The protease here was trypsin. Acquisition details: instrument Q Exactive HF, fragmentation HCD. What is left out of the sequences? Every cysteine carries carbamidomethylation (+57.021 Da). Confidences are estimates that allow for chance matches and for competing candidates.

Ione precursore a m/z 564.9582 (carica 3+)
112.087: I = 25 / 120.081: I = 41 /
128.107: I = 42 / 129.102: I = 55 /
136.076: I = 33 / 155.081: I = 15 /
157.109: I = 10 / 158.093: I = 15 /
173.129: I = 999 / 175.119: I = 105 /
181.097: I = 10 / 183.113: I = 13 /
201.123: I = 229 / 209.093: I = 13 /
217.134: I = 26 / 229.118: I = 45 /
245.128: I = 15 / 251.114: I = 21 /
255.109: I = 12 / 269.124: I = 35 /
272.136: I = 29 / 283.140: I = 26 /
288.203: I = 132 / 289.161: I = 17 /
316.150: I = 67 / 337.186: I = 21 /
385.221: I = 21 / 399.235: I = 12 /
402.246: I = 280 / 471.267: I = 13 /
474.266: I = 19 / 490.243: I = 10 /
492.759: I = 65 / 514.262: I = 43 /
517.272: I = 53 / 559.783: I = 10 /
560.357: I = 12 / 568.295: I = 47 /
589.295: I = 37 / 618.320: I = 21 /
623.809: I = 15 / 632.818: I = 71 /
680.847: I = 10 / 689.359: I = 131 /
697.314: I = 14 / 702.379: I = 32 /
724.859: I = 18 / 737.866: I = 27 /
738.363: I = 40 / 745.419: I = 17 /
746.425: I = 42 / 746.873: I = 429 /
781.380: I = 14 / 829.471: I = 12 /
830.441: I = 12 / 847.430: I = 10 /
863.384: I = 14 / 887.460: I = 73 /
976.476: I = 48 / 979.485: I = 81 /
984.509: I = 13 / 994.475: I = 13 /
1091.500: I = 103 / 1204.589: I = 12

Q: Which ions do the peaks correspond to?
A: 112.087 -> immonium R-NH3, 136.076 -> immonium Y, 157.109 -> y1-H2O, 158.093 -> y1-NH3, 173.129 -> a2, 175.119 -> y1, 183.113 -> b2-H2O, 201.123 -> b2, 229.118 -> int LD, 272.136 -> y2-NH3, 289.161 -> y2, 316.150 -> b3, 385.221 -> y3-NH3, 399.235 -> int IER, 402.246 -> y3, 490.243 -> y8++, 514.262 -> int DIER, 517.272 -> y4, 559.783 -> y9-NH3++, 568.295 -> y9++, 618.320 -> y5, 623.809 -> y10-H2O++, 632.818 -> y10++, 680.847 -> y11-NH3++, 689.359 -> y11++, 737.866 -> y12-H2O++, 738.363 -> y12-NH3++, 746.873 -> y12++, 781.380 -> y6, 979.485 -> y8

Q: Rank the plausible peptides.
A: SLDIERPTYTN(deam)LNR
P(correct): 99%

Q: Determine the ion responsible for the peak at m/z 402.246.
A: Identity of m/z 402.246: y3 - the last 3 residues (LNR), charge 1+.